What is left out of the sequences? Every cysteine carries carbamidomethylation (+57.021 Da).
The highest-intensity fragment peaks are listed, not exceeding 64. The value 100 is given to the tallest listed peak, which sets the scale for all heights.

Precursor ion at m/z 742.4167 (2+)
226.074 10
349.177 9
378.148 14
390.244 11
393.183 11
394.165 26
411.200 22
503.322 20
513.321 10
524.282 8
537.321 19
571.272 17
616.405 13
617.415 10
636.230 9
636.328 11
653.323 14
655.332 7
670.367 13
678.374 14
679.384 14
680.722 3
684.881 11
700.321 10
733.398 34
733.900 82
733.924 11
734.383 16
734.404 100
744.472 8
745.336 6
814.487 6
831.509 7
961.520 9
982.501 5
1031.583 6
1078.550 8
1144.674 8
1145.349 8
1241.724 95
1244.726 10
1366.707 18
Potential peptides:
- QNPALESQIISKR: 99%
PTMs: none | Precursor error: +2.3 ppm | Intensity explained: 67% | Bonds covered: 10 of 12 | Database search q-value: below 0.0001 | From protein: Outer membrane protein TolC (SAMN05444388_11041, A0A1M5SL23) | Species: Flavobacterium johnsoniae | Order taken from the database: S11-R13
Matched peaks: 390.244: y3 | 393.183: b4-H2O | 394.165: b4-NH3 | 411.200: b4 | 503.322: y4 | 524.282: b5 | 537.321: y9^2 | 616.405: y5 | 653.323: b6 | 678.374: y12^2 | 733.398: prec-H2O^2 | 733.900: prec-NH3^2 | 734.404: prec-NH3^2 M+1 | 744.472: y6 | 814.487: y7-NH3 | 831.509: y7 | 1144.674: y10 | 1241.724: y11

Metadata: organism=Flavobacterium johnsoniae. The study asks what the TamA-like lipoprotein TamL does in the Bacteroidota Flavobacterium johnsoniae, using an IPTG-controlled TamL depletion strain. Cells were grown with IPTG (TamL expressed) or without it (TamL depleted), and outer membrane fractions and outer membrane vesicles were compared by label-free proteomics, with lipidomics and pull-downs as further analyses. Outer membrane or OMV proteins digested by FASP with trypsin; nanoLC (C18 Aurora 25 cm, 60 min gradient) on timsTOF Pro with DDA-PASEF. Enzymatic digestion was performed using trypsin. MS instrument: timsTOF Pro.